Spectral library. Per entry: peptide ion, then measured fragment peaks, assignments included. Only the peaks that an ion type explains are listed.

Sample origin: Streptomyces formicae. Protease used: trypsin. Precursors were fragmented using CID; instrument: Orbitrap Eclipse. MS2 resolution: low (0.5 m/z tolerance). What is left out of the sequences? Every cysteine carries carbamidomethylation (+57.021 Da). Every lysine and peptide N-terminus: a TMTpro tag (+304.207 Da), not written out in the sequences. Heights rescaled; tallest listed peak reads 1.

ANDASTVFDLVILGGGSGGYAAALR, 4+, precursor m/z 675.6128
1036.45 | 0.11 y12
1013.01 | 0.09 y21++
979.43 | 0.10 y11
918.43 | 0.13 y19++ or b16++
869.44 | 1.00 y18++
832.44 | 0.45 b13++
779.43 | 0.09 y8 M+1
778.46 | 0.25 y8
721.37 | 0.20 y7
664.25 | 0.09 y6
631.80 | 0.14 y14++
606.14 | 0.11 b3 M+1
605.32 | 0.56 b3
518.73 | 0.47 y12++
501.28 | 0.17 y5
490.26 | 0.14 b2
473.24 | 0.55 b2-NH3
430.32 | 0.22 y4
359.21 | 0.15 y3
288.18 | 0.08 y2
Certainty: confident

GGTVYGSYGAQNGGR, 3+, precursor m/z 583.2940
966.43 | 0.08 y10
949.39 | 0.06 y10-NH3
927.55 | 0.05 b7 M+1
926.55 | 0.17 b7
839.48 | 0.08 b6
823.40 | 0.04 y8 M+1
822.38 | 0.16 y8
787.34 | 0.03 b14++
783.47 | 0.05 b5 M+1
782.46 | 0.22 b5
730.36 | 0.10 b12++
660.32 | 0.19 y7 M+1
659.33 | 1.00 y7
620.36 | 0.06 b4 M+1
619.37 | 0.45 b4
609.27 | 0.30 b10++
603.31 | 0.03 y6 M+1
602.25 | 0.23 y6
573.80 | 0.42 b9++
545.21 | 0.14 b8++
536.30 | 0.92 b8-H2O++
531.26 | 0.30 y5
520.22 | 0.05 b3
483.74 | 0.11 y10++
463.73 | 0.21 b7++
411.69 | 0.16 y8++
403.11 | 0.19 y4
289.17 | 0.10 y3
Certainty: confident

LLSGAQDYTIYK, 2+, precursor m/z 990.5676
1529.71 | 0.29 b11
1449.70 | 0.36 y10
1366.72 | 0.36 b10
1362.67 | 0.23 y9
1349.72 | 0.60 b10-NH3
1348.69 | 0.31 b10-H2O
1253.66 | 0.43 b9
1234.61 | 0.14 y7
1152.61 | 0.26 b8
1106.54 | 0.21 y6
875.49 | 0.22 b6 M+1
874.44 | 0.44 b6
828.51 | 0.42 y4
746.38 | 0.25 b5
727.44 | 0.41 y3
675.37 | 0.23 b4
618.43 | 0.49 b3
614.35 | 1.00 y2
532.33 | 0.14 b2 M+1
531.36 | 0.49 b2
452.45 | 0.15 y1 M+1
451.27 | 0.51 y1
419.16 | 0.18 b1 M+1
418.34 | 0.46 b1
Certainty: confident